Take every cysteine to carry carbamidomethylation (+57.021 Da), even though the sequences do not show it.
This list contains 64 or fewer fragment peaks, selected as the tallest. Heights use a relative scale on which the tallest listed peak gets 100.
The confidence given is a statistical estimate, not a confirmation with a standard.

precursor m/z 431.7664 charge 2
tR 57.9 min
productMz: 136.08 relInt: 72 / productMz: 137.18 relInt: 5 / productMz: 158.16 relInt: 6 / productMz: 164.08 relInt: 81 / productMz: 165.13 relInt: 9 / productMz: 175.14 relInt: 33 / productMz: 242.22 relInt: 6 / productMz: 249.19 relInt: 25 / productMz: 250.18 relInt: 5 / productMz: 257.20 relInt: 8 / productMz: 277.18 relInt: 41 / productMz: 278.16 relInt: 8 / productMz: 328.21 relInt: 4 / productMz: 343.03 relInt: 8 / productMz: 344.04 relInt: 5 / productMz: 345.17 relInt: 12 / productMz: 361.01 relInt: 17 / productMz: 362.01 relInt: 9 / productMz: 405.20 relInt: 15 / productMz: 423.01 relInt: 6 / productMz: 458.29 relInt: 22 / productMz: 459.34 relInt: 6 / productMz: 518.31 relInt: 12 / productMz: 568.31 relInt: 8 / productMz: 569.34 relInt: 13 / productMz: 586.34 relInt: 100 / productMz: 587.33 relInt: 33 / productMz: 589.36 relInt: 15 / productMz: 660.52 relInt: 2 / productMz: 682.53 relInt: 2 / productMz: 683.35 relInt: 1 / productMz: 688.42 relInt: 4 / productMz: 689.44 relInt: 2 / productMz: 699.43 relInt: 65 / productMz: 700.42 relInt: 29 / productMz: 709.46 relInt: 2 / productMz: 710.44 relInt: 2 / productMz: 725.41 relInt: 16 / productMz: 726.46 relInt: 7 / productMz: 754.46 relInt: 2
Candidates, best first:
1) [Delta:H(2)C(2)]-HLQLAVR (80%)
Observed mass: 861.518 Da
Peak annotations: 586.34 y5; 164.08 b1; 136.08 a1; 699.43 y6; 277.18 b2; 175.14 y1; 587.33 y5 M+1; 700.42 y6 M+1; 249.19 a2; 458.29 y4; 589.36 b5; 405.20 b3; 569.34 y5-NH3; 518.31 b4; 345.17 y3; 568.31 y5-H2O; 257.20 y2-NH3; 158.16 y1-NH3; 459.34 y4 M+1; 328.21 y3-NH3; 688.42 b6; 682.53 y6-NH3; 689.44 b6 M+1

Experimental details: Origin (species): Danio rerio. Embryos dissociated with collagenase I; exosomes isolated from supernatant by ultracentrifugation; GFP-trap enrichment; nanoLC C18 100 min gradient on Orbitrap Fusion, HCD with ion trap MS2. Cleavage enzyme: trypsin. The instrument was LTQ Orbitrap, and the fragmentation method was HCD. Expect fragment mass errors of up to 0.5 m/z.